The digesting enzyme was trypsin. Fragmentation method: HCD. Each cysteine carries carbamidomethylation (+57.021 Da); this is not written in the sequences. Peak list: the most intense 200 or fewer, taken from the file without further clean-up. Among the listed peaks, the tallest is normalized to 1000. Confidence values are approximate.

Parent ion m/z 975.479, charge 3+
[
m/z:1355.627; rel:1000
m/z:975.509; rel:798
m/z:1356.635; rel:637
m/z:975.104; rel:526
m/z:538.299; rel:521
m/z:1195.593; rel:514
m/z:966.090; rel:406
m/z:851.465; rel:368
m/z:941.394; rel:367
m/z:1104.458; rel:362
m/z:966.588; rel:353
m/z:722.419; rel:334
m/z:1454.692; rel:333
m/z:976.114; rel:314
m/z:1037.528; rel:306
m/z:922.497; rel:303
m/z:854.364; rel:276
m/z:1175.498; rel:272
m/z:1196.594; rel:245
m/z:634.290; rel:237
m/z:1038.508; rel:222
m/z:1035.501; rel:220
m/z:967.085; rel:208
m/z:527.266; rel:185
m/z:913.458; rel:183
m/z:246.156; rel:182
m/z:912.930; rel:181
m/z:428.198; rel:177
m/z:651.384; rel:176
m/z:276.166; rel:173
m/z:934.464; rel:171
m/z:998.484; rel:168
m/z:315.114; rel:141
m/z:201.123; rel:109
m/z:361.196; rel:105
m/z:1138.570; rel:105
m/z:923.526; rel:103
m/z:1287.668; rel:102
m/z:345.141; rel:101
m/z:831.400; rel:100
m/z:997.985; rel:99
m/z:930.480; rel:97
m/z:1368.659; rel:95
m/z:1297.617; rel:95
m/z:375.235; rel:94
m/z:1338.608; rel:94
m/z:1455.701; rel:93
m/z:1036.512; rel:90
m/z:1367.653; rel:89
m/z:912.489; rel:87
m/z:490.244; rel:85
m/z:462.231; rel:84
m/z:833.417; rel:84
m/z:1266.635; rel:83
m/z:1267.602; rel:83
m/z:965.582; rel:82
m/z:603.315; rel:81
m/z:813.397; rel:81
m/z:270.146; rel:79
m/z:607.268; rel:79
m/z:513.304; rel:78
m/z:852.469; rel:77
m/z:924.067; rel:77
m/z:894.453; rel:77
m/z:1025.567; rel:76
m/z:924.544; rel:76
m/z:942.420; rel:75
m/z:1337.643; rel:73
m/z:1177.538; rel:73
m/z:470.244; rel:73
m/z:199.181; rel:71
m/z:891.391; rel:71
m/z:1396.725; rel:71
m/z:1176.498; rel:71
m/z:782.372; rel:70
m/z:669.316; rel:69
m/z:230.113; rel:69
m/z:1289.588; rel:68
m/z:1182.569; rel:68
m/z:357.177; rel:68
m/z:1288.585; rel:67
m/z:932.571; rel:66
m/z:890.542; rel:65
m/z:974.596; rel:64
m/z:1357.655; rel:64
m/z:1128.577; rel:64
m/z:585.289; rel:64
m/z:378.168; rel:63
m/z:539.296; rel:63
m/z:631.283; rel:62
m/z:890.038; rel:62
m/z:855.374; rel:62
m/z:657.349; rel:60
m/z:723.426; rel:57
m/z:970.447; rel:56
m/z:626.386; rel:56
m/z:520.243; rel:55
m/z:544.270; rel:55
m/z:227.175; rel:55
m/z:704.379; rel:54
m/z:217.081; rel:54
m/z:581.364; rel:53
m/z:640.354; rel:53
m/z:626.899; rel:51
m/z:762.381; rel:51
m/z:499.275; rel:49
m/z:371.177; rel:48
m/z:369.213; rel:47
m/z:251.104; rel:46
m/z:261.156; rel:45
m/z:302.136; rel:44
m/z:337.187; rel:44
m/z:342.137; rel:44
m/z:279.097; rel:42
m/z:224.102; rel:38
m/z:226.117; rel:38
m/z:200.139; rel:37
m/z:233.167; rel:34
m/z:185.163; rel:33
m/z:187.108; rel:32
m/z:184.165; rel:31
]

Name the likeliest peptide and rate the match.
#1 SLSVN(+0.98)TLDVLGPCLVCGTDAEAIYVTR (0.99)

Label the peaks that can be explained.
internal SV (187.108), b2 (201.123), internal N(+0.98)T (217.081), b3-H2O (270.146), y2 (276.166), internal SVN(+0.98) (302.136), internal GPC (315.114), internal GTDA (345.141), b4-H2O (369.213), internal PCL (371.177), y3 (375.235), internal LGPC (428.198), internal PCLV (470.244), y4 (538.299), b6-H2O (585.289), y5 (651.384), y12-H2O²⁺ (669.316), y6 (722.419), y6 13C (723.426), b8-H2O (813.397), b8 (831.400), y7 (851.465), y7 13C (852.469), y16²⁺ (912.930), b9-NH3 (913.458), y8 (922.497), b9 (930.480), y18²⁺ (997.985), y18²⁺ 13C (998.484), y9 (1037.528), y19-H2O²⁺ (1038.508), y10 (1138.570), y11 (1195.593), y11 13C (1196.594), y12-NH3 (1338.608), y12 (1355.627), y12 13C (1356.635), y13 (1454.692), y13 13C (1455.701)

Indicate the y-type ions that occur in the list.
y2, y3, y4, y5, y6, y7, y8, y9, y10, y11, y12, y13, y16 and y18.

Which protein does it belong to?
Nucleoporin Nup43 (NUP43, Q8NFH3), residues 350 to 376.